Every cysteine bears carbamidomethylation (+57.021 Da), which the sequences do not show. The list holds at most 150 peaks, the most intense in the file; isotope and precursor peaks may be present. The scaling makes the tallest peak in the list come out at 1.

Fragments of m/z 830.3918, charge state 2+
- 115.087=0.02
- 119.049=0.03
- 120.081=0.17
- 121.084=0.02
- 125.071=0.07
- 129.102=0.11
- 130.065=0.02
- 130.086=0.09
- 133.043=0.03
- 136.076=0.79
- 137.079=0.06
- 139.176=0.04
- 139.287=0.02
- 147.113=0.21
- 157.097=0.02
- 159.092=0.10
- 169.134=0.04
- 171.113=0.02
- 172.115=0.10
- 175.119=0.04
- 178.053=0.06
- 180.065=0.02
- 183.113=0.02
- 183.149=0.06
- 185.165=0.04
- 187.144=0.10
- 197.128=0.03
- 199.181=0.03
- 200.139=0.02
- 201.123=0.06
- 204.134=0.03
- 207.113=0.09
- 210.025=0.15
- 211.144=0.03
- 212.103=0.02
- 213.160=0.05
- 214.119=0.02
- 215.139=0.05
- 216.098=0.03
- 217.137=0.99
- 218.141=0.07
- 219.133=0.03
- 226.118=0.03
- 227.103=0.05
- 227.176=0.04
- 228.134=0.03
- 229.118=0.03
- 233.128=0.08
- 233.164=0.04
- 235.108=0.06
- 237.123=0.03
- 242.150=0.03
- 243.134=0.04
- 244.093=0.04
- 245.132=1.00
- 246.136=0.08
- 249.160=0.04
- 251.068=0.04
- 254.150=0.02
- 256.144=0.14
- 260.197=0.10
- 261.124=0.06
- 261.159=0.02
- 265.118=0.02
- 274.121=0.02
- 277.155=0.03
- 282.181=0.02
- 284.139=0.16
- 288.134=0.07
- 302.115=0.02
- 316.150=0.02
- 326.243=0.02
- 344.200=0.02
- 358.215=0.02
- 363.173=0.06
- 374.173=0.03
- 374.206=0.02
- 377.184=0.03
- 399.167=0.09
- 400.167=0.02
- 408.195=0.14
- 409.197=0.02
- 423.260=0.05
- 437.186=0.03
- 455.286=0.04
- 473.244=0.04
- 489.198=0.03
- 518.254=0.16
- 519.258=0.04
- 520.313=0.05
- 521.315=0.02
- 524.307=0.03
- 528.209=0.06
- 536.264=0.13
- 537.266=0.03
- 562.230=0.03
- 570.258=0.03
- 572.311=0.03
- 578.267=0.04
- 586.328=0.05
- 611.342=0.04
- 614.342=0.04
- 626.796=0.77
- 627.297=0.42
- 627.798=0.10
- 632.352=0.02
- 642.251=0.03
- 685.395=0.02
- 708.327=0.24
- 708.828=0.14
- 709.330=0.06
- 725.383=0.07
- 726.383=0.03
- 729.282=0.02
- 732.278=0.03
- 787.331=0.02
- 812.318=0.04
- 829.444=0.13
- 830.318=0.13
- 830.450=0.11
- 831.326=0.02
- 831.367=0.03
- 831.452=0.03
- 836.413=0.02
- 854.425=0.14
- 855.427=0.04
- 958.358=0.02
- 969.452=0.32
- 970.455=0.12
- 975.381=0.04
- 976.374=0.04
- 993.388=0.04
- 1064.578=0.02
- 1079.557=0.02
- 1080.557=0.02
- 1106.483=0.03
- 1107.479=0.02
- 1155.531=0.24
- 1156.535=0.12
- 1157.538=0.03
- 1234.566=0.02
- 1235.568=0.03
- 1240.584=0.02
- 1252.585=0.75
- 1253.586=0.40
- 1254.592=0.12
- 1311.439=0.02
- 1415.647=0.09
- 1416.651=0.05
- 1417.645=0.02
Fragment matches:
y1 +K: 147.11
y2 +I: 260.20
y3 +Y: 423.26
y4 +T: 524.31
y5 +S: 611.34
y6 +N: 725.38
y7 +E: 854.43
y8 +D: 969.45
y9 +W: 1155.53
y9^2: 578.27
y10 +P: 1252.59
y10^2: 626.80
y11 +Y: 1415.65
y11^2: 708.33
b2 +ML: 245.13
b3 +Y: 408.20
y1-H2O: 129.10
y1-NH3: 130.09
y7-H2O: 836.41
y10-H2O: 1234.57
y10-NH3: 1235.57
a2: 217.14
internal-EN-CO: 216.10
internal-YP-CO: 233.13
internal-TY-CO: 237.12
internal-EN: 244.09
internal-LY-CO: 249.16
internal-PW-CO: 256.14
internal-YP: 261.12
internal-TY: 265.12
internal-WD-CO: 274.12
internal-LY: 277.16
internal-PW: 284.14
internal-WD: 302.12
internal-LYP: 374.21
internal-PWD: 399.17
internal-PWDE: 528.21
internal-YPWD: 562.23
internal-PWDEN: 642.25
internal-PWDENS: 729.28
Y immonium: 136.08
W immonium: 159.09
Y immonium isotope: 137.08
a2 isotope: 218.14
b2 isotope: 246.14
internal-PWD isotope: 400.17
b3 isotope: 409.20
y10^2 isotope: 627.30
y10^2 2nd isotope: 627.80
y11^2 isotope: 708.83
y11^2 2nd isotope: 709.33
y6 isotope: 726.38
y7 isotope: 855.43
y8 isotope: 970.46
y9 isotope: 1156.54
y9 2nd isotope: 1157.54
y10 isotope: 1253.59
y10 2nd isotope: 1254.59
y11 isotope: 1416.65
y11 2nd isotope: 1417.65
Sequence: MLYPWDENSTYIK
Assignment confidence: 99%
Alternative assignments: none
Precursor error: +2.4 ppm | Share of listed intensity explained: 70% | Protein: Aconitate hydratase (PLOB_00025271, A0ABN8MUJ0) | Protein positions: 636-648 | Protein's organism: Porites lobata | Measured neutral mass: 1658.769 Da | Order not shown by the fragments: M1-L2

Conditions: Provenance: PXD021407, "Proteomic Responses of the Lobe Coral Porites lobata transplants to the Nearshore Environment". This one is from Porites lobata. Experimental condition: material: coral fragment; extract: host S9 post-mitochondrial protein fraction, tryptic digest. Proteolytic enzyme: trypsin. Which instrument and fragmentation? Q Exactive and HCD.